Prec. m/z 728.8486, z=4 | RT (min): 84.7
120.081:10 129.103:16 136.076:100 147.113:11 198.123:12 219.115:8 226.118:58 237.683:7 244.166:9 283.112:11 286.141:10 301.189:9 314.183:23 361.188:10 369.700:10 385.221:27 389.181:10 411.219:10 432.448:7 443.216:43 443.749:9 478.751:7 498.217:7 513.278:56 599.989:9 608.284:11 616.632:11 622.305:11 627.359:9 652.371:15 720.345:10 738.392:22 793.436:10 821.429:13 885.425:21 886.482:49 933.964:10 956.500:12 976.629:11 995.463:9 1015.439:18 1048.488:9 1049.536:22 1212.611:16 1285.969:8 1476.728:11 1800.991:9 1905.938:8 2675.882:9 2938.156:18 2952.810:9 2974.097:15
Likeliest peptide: RLDQPQM(ox)YPQYTYYYPHYLQTK - 0.99
Molecular formula: C136H190N32O38S | Precursor error: +0.5 ppm | Explained intensity: 64% | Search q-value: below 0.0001 | Protein's organism: Homo sapiens | Neutral mass: 2911.365 Da | Residues the ladder does not order: R1-D3, P5-Q6, P9-Y11, T12-Y13, P16-H17, Y18-T21
Fragment assignments: y(1)+ at 147.113, y(5)+ at 652.371, y(7)+ at 886.482, y(7)++ at 443.749, y(8)+ at 1049.536, y(9)+ at 1212.611, y(11)+ at 1476.728, y(14)+++ at 622.305, b(3)+ at 385.221, b(4)+ at 513.278, b(6)+ at 738.392, b(6)++ at 369.700, b(7)+ at 885.425, b(7)++ at 443.216, b(8)+ at 1048.488, y(1)-H2O+ at 129.103, b(6)-NH3++ at 361.188, b(7)-CH4SO+ at 821.429, int(QP-CO) at 198.123, int(QP) at 226.118, int(YPQ) at 389.181, immonium Y at 136.076

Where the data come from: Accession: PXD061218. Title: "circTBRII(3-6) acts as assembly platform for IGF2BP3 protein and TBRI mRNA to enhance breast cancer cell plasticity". In terms of species, the sample is from Homo sapiens. For digestion, trypsin was used. Fragmentation: HCD; instrument: Orbitrap Exploris 480.